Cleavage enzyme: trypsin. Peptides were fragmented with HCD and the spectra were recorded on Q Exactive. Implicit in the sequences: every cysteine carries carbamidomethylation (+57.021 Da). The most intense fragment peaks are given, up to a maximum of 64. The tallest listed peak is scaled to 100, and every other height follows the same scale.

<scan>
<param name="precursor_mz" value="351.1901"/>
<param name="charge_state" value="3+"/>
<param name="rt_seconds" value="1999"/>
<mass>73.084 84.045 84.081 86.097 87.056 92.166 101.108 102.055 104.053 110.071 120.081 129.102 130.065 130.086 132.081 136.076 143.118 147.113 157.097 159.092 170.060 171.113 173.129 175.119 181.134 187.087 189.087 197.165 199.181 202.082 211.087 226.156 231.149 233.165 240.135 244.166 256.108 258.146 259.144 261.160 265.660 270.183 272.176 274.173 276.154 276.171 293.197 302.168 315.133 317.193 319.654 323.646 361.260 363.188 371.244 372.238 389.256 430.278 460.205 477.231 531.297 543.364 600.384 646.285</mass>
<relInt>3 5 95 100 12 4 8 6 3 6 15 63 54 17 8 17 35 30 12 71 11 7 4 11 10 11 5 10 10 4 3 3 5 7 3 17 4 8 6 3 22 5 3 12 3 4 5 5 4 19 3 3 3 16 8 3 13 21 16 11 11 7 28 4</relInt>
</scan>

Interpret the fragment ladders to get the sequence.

From precursor m/z 351.1901 and charge 3+, the neutral mass comes to 1050.548 Da.

Here is the y series, read from the C-terminus and starting from water plus a proton (19.018):
y1 147.113: +128.095 = K
y2 276.154: +129.041 = E
y3 363.188: +87.034 = S
y4 477.231: +114.043 = N
Mass difference, last y ion to MH+: 574.32 = residues left unassigned

The b ladder begins at 1.007 (a proton) and is read from the N-terminus:
b2 276.171: +275.164 = a gap (could be F + K, in either order)
b3 389.256: +113.085 = L/I

Given the precursor mass, the b ion at 389.256 and the y ion at 477.231 break bonds that are 186.08 apart: W

What the steps support is [275.164]LWNSEK; they leave the rest open. Any L could be I.

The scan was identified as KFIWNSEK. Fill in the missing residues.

The gap of 275.164 is KF, calculated 275.163.
Calculated mass 1050.550 Da; observed 1050.548 Da.

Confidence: confident, 99%
Annotation: 86.097 (imm(L/I)), 84.081 (imm(K-17)), 159.092 (imm(W)), 129.102 (y1-18), 147.113 (y1), 130.086 (y1-17), 363.188 (y3), 460.205 (y4-17), 120.081 (imm(F)), 389.256 (b3), 87.056 (imm(N)), 477.231 (y4), 101.108 (a1), 371.244 (b3-18), 258.146 (y2-18), 259.144 (b2-17), 102.055 (imm(E)), 84.045 (imm(E-18)), 646.285 (y5-17), 276.171 (b2), 361.260 (a3), 276.154 (y2), 323.646 (y5-17^2+)
Likely also present: VGLIAAR (2+), giving 157.097 (b2), 175.119 (y1), 270.183 (b3), 317.193 (y3), 430.278 (y4), 543.364 (y5), 600.384 (y6)